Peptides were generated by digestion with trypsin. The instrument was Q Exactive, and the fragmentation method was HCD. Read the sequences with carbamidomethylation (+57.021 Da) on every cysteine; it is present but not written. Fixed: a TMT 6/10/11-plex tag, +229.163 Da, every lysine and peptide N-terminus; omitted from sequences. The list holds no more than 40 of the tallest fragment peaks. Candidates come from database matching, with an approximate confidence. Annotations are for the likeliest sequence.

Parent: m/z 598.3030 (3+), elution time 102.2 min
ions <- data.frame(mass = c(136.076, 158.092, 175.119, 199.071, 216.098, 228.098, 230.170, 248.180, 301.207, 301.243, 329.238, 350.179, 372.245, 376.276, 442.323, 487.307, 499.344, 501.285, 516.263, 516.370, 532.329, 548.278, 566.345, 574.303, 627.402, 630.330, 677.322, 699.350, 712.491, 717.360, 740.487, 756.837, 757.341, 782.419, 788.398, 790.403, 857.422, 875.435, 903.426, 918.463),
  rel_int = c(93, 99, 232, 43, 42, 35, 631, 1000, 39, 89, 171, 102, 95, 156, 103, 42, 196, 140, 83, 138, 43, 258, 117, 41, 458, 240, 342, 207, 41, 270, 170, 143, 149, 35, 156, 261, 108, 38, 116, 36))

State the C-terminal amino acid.
R (arginine).

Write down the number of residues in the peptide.
The peptide is 15 residues long.

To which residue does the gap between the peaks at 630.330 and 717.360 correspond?
Here the gap is 87.030, a match for serine (S) with its residue mass of 87.032.

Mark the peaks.
158.092 [y1-NH3] | 175.119 [y1] | 230.170 [tag ion] | 301.207 [b1] | 372.245 [b2] | 501.285 [b3] | 548.278 [y5] | 630.330 [b4] | 677.322 [y6] | 699.350 [b5-H2O] | 717.360 [b5] | 788.398 [b6] | 790.403 [y7] | 857.422 [b7-H2O] | 875.435 [b7] | 918.463 [y8]

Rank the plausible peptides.
AAEESASQIQ(+0.98)SSAQR
Match confidence: 0.95

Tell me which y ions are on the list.
y1, y5, y6, y7 and y8.